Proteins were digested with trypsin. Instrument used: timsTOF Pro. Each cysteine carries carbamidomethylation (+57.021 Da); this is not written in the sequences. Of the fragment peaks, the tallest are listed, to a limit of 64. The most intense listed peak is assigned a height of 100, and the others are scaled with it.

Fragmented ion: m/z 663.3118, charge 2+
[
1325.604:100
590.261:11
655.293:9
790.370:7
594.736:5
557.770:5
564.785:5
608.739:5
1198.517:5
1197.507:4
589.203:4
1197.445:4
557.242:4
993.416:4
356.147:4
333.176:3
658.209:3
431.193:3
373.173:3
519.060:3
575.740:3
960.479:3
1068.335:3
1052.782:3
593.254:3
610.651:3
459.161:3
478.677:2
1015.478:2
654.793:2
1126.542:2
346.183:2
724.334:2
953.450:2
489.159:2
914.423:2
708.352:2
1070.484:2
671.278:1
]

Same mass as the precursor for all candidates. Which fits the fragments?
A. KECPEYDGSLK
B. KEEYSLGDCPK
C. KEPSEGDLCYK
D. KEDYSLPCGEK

KEDYSLPCGEK, option D. b and y ions with a match: 2 for A, 2 for B, 2 for C and 7 for D.

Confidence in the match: 90%
Peak identities: prec = 1325.60, y5 = 590.26, y7 = 790.37, y10 M+1 = 1198.52, y10 = 1197.51, b8 = 993.42, b3-NH3 = 356.15, y3 = 333.18, b3 = 373.17, prec-NH3^2 = 654.79, y8 = 953.45